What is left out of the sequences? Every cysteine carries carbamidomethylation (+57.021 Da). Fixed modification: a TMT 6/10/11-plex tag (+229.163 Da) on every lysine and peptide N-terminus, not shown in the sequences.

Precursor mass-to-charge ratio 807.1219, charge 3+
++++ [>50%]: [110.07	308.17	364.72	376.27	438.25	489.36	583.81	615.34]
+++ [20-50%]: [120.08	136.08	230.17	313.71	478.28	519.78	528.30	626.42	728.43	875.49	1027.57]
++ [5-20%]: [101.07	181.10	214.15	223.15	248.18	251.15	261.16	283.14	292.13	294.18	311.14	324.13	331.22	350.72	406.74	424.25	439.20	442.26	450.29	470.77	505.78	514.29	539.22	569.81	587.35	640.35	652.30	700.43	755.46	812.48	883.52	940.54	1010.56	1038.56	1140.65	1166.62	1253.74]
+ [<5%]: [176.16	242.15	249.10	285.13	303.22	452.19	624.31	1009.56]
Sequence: TFHIFYQLLSGAGEHLK
Estimated probability: 99%
Precursor error: -1.1 ppm
Bonds covered: 16 of 16
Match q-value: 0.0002
Source protein: Myosin-10 (Myh10, Q61879)
Residues whose order the peaks leave open: none
Annotation:
imm(Q): 101.07
imm(H): 110.07
imm(F): 120.08
imm(Y): 136.08
int. QL-CO: 214.15
int. HI-CO: 223.15
intact tag: 230.17
int. QL: 242.15
int. HI: 251.15
int. IF: 261.16
int. FY-CO: 283.14
int. FH: 285.13
int. YQ: 292.13
a1: 303.22
b3++: 308.17
int. FY: 311.14
y3++: 313.71
int. GEH: 324.13
b1: 331.22
b4++: 364.72
y1: 376.27
y5++: 406.74
b5++: 438.25
int. FYQ: 439.20
y6++: 442.26
a2: 450.29
y7++: 470.77
b2: 478.28
y2: 489.36
y8++: 514.29
b6++: 519.78
b7++: 583.81
a3: 587.35
b3: 615.34
y3: 626.42
b8++: 640.35
a4: 700.43
b4: 728.43
y4: 755.46
y5: 812.48
b5: 875.49
y6: 883.52
y7: 940.54
y8-H2O: 1009.56
a6: 1010.56
y8: 1027.57
b6: 1038.56
y9: 1140.65
b7: 1166.62
y10: 1253.74

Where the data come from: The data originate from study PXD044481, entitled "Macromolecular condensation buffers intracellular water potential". The specimen is from Mus musculus. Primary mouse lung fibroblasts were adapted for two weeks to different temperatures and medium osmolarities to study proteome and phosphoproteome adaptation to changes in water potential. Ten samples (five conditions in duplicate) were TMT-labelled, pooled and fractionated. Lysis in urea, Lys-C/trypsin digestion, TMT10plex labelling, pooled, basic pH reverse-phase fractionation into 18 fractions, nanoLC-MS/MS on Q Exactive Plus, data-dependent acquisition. Experimental condition: material: primary lung fibroblasts; tmt channels: control, hypoosmotic, hyperosmotic, low temperature, high temperature (duplicates) mixed in one run. The digest was prepared with trypsin. Frag. method: HCD.